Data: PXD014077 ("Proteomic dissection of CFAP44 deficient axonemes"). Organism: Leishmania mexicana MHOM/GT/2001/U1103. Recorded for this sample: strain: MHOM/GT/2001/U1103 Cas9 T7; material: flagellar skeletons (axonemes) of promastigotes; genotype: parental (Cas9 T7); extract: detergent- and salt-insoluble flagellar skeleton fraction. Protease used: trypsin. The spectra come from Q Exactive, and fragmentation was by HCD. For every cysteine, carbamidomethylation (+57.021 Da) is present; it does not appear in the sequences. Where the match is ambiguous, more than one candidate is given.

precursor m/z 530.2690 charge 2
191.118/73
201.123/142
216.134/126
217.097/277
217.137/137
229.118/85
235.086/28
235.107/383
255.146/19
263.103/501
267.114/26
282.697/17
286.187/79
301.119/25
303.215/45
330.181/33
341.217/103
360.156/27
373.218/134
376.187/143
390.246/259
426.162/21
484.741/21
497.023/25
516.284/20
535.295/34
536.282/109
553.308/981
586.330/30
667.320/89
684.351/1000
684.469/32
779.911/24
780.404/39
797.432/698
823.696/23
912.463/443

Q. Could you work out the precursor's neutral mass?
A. 1058.523 Da, obtained as 2 × (m/z − 1.00728).

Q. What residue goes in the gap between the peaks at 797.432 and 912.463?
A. The two peaks differ by 115.031; this matches aspartate (D), residue mass 115.027.

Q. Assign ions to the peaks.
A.
y2: 303.215
y3: 390.246
y4: 553.308
y5: 684.351
y6: 797.432
y7: 912.463
b2: 263.103
b3: 376.187
y2-NH3: 286.187
y3-NH3: 373.218
y4-H2O: 535.295
y4-NH3: 536.282
y5-NH3: 667.320
y6-NH3: 780.404
a2: 235.107
internal-DL-CO: 201.123
internal-SK: 216.134
internal-DL: 229.118
internal-DLM: 360.156

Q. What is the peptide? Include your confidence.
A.
  FDLMYSKR: 0.99

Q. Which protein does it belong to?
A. Tubulin alpha chain (LMXM_13_0280, E9AP62), residues 492 to 499; it is shared, with other genes numbering 1.

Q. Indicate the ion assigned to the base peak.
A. m/z 684.351, ion y5, the last 5 residues (MYSKR), charge 1+.

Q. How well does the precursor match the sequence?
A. The m/z should be 530.2682 in theory, so the error is +1.5 ppm.

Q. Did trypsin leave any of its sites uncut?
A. The missed-cleavage count is 1, with no cut after K7.